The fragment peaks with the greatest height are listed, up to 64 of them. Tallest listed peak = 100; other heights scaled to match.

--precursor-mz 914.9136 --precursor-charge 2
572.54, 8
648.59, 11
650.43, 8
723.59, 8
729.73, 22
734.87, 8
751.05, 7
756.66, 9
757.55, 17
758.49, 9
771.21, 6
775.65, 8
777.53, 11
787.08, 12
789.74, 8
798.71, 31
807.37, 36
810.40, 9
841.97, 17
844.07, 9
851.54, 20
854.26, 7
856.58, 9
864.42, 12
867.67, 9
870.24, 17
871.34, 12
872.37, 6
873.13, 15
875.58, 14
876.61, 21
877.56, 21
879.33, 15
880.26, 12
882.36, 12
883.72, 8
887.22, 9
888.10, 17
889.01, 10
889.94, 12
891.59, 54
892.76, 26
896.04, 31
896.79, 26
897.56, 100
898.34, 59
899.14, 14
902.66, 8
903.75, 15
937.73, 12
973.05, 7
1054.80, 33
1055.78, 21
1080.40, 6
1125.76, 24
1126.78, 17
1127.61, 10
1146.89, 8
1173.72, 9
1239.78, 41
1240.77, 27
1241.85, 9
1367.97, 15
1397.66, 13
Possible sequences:
  ESTGSGANAYNESETLAK, probability 99%
Mods: none
Mass error: +0.2 ppm
Share of listed intensity explained: 34%
Source protein: Uncharacterized protein (SELMODRAFT_109782, D8S6A3)
Residues: 216-233
Taxon: Selaginella moellendorffii
Peak annotations:
y6+	648.59
y7+	777.53
y8+	891.59
y9+	1054.80
y10+	1125.76
y11+	1239.78
y13+	1367.97
y15++	756.66
y16++	807.37
b9+	775.65
b14+	1397.66
b7-H2O+	572.54
b9-H2O+	757.55
y8+ isotope	892.76
y9+ isotope	1055.78
y10+ isotope	1126.78
y11+ isotope	1240.77

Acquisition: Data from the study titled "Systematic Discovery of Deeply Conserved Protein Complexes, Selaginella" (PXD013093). Sample: Selaginella moellendorffii. The protease here was trypsin. Spectrometer: Orbitrap Fusion Lumos. Fragments were measured at unit resolution, so match them within 0.5 m/z.